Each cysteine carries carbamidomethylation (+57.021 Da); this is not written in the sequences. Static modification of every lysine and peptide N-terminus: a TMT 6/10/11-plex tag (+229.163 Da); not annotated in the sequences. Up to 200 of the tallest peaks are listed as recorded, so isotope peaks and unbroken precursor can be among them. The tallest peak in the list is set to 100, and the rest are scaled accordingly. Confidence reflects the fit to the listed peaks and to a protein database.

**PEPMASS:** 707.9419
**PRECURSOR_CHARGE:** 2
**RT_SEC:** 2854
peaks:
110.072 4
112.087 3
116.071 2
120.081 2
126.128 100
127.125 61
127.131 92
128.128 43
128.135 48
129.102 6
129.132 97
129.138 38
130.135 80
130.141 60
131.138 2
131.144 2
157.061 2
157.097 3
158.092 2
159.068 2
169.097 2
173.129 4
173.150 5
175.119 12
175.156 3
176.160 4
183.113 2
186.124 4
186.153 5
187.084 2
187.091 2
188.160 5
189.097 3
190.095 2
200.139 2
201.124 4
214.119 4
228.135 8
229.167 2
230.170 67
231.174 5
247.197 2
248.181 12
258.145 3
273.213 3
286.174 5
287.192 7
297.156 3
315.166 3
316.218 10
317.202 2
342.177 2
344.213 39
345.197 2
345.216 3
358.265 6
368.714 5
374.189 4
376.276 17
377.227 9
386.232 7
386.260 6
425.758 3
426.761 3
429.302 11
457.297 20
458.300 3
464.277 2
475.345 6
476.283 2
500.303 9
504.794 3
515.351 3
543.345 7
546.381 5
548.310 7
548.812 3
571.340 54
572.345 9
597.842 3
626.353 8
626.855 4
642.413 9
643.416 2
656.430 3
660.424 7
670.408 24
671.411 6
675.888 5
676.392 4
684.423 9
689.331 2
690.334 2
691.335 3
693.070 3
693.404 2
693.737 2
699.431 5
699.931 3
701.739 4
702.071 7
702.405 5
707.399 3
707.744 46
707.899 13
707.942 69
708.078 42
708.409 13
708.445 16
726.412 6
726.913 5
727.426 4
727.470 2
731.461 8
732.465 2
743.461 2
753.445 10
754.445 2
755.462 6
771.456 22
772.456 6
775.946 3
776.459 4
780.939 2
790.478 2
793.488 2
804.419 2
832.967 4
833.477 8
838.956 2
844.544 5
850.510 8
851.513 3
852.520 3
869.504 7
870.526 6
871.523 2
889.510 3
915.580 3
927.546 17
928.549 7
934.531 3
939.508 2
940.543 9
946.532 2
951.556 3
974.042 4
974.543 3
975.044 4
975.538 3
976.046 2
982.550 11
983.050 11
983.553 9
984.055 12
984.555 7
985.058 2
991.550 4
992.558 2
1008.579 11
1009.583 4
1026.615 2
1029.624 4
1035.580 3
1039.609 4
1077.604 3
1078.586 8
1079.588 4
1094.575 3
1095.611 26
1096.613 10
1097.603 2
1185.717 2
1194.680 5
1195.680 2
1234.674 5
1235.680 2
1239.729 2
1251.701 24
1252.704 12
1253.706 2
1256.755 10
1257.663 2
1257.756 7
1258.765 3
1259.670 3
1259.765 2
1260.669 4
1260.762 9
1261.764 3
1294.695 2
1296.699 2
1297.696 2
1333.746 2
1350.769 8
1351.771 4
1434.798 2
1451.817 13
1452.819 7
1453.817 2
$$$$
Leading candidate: GVNALANAVK
Estimated confidence: 99%
Chemical formula: C57[13C]8H113N15[15N]2O17
Theoretical neutral mass: 1413.8709 Da
Mass error: -1.2 ppm
Explained intensity: 52%
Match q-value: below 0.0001
Protein match: Chaperonin GroEL 2 (groEL2, Q5N3T6)
Protein positions: 18-27
Organism: Synechococcus sp.
Annotated peaks:
* 126.128 = reporter ion
* 127.125 = reporter ion
* 127.131 = reporter ion
* 128.128 = reporter ion
* 128.135 = reporter ion
* 129.132 = reporter ion
* 129.138 = reporter ion
* 130.135 = reporter ion
* 130.141 = reporter ion
* 131.138 = reporter ion
* 131.144 = reporter ion
* 230.170 = cleaved tag
* 231.174 = cleaved tag M+1
* 287.192 = b1
* 358.265 = a2
* 376.276 = y1
* 386.260 = b2
* 475.345 = y2
* 500.303 = b3
* 543.345 = a4
* 546.381 = y3
* 571.340 = b4
* 572.345 = b4 M+1
* 642.413 = y4-H2O
* 643.416 = y4-H2O M+1
* 656.430 = a5
* 660.424 = y4
* 684.423 = b5
* 699.431 = parent-NH3++
* 699.931 = parent-NH3++ M+1
* 707.942 = parent++
* 708.445 = parent++ M+1
* 727.470 = a6
* 731.461 = y5
* 732.465 = y5 M+1
* 755.462 = b6
* 844.544 = y6
* 869.504 = b7
* 915.580 = y7
* 940.543 = b8
* 1029.624 = y8
* 1039.609 = b9
Further peaks fit a co-eluting peptide: NINVTVGVSGTGGGFKR, 3+, precursor 707.74. Ions: y1 175.119, b2 457.297, b4 670.408, b5 771.456, y5 793.488, y6 850.510, b6 870.526, b7 927.546, y7 951.556, y8 1008.579, b8 1026.615, y9 1095.611, y10 1194.680, y11 1251.701, y12 1350.769, y13 1451.817

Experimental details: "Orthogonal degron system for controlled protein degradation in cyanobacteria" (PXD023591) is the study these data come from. The sample comes from Synechococcus elongatus PCC 7942 = FACHB-805. Experimental condition: strain: PCC 7942; method: TMT labelling, nanoLC-MS/MS Q Exactive HF-X, HCD DDA; mixed conditions: uninduced, 2 h induced, 4 h induced degron system (3 replicates each). Digested with trypsin.